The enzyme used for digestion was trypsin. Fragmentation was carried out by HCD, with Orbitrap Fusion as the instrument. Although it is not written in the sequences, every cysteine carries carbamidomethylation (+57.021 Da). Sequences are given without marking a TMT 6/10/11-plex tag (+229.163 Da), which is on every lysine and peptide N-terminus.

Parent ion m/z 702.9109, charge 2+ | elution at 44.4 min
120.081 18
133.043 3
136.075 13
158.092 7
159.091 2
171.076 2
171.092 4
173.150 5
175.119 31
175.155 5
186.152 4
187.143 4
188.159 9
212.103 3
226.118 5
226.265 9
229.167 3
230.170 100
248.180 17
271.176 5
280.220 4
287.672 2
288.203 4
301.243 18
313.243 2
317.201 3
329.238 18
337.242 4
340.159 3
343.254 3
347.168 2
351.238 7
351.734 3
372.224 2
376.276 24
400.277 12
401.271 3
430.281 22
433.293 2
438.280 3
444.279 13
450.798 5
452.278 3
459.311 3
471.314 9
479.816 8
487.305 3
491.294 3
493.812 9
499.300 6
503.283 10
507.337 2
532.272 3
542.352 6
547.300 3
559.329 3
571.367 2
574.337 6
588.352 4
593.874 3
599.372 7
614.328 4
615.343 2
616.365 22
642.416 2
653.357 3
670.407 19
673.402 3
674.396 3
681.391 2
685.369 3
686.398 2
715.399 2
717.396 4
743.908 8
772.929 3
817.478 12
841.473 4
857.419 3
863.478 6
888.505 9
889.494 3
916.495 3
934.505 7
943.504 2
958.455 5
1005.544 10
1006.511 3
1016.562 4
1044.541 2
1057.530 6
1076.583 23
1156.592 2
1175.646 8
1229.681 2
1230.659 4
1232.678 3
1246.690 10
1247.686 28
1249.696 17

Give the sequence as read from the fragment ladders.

Charge 2+ and m/z 702.9109 put the neutral mass of the precursor at 1403.807 Da.

y ladder, read from the C-terminal end, beginning with water plus a proton (19.018):
y1 175.119: +156.101 = R
y2 288.203: +113.084 = L/I
y? 588.352: +300.149 = residues not identified by this step
y? 863.478: +275.126 = tentatively F + Q, order unknown
y? 934.505: +71.027 = A
y? 1005.544: +71.039 = A
y? 1076.583: +71.039 = A
Gap between the last y ion and the whole peptide (MH+): 328.23 = V with the terminal +229.16

Here is the b series, read from the N-terminus and starting from a proton (1.007):
b1 329.238: +328.231 = V with the terminal +229.16
b2 400.277: +71.039 = A
b3 471.314: +71.037 = A
b4 542.352: +71.038 = A
b5 599.372: +57.020 = G
b6 670.407: +71.035 = A
b7 817.478: +147.071 = F
b8 888.505: +71.027 = A
b9 1016.562: +128.057 = Q
Last b ion to whole peptide (MH+, less water): 370.24 = residues not identified by this step

The complement of y 288.203 lies 101.06 from b 1016.562: T

For the matched peptide, VAAAGAFAQTLR, the calculated mass is 1403.809 Da. These steps cannot tell L from I.

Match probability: 99%
Matched peaks:
175.119: y1
288.203: y2
588.352: y5
863.478: y8
934.505: y9
1005.544: y10
503.283: y10^2
1076.583: y11
329.238: b1
400.277: b2
471.314: b3
542.352: b4
599.372: b5
670.407: b6
817.478: b7
888.505: b8
1016.562: b9
158.092: y1-17
271.176: y2-17
372.224: y3-17
499.300: y4-18
717.396: y6-18
916.495: y9-18
301.243: a1
642.416: a6
347.168: int FAQ
120.081: imm F
230.170: whole tag